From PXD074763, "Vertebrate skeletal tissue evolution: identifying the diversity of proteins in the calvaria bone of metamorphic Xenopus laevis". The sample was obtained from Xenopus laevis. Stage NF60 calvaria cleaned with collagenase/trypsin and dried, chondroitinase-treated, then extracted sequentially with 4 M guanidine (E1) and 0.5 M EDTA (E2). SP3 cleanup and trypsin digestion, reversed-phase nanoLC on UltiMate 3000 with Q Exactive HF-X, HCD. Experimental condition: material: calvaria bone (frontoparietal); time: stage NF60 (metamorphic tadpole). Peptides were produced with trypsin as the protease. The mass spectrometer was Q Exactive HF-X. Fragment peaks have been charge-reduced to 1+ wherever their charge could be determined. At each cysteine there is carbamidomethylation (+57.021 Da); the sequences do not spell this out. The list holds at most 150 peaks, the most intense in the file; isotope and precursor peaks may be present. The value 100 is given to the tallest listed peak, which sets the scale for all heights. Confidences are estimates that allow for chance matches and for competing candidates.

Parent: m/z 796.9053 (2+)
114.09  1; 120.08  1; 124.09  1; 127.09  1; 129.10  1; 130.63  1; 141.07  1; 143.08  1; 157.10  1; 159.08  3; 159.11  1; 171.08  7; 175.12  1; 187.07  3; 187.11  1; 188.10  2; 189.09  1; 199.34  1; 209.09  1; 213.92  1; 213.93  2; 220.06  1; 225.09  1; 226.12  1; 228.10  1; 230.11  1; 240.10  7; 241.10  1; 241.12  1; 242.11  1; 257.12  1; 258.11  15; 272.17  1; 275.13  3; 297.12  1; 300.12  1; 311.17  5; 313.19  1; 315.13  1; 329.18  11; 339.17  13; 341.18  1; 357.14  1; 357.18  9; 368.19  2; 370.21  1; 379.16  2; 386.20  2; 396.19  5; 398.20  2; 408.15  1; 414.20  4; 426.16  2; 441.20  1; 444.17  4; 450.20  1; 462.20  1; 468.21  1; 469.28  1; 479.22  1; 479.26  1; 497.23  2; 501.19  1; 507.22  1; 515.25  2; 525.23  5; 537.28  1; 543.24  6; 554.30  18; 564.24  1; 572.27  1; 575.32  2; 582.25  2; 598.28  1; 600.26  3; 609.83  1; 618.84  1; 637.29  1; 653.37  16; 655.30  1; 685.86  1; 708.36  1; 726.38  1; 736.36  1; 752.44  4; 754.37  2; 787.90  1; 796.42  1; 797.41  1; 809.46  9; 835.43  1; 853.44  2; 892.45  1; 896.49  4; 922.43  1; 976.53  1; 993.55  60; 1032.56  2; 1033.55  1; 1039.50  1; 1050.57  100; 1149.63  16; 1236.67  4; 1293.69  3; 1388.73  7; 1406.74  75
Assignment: GEP[+15.9949]GSVGPSGVVGPAGPR (0.90)
Mods: oxidation on P3
Molecular formula: C67H109N21O24
Precursor mass error: +0.4 ppm
Backbone bonds with an ion: 13 of 17
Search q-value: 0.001
Order taken from the database: G1-E2, G13-G16
Fragment matches:
- y12, 1050.57
- y16, 1406.74
- y11, 993.55
- y6, 554.30
- y13, 1149.63
- y7, 653.37
- internal P[+15.9949]GS, 258.11
- y9, 809.46
- internal P[+15.9949]GSV, 357.18
- y16-18, 1388.73
- internal P[+15.9949]G, 171.08
- internal P[+15.9949]GS-18, 240.10
- b6, 543.24
- b6-18, 525.23
- internal P[+15.9949]GSVG, 414.20
- y14, 1236.67
- b5, 444.17
- y10, 896.49
- y8, 752.44
- b2, 187.07
- y15, 1293.69
- b7, 600.26
- a2, 159.08
- y12-18, 1032.56
- a6, 515.25
- y13^2+, 575.32
- b5-18, 426.16
- b7-18, 582.25
- y14^2+, 618.84
- b4, 357.14
- y2, 272.17
- internal P[+15.9949]G-28, 143.08
- a7, 572.27
- internal SV-28, 159.11
- internal GPS, 242.11
- internal SVGP, 341.18
- b12, 1039.50
- y6-17, 537.28
- b3, 300.12
- internal VG, 157.10
- internal GVVG, 313.19
- internal GPA, 226.12
- internal VG-28, 129.10
- y14-18^2+, 609.83
- precursor-18^2+, 787.90
- y11-17, 976.53
- y1, 175.12
- internal SV, 187.11
- internal P[+15.9949]GS-18 13C, 241.10
- b11-18, 922.43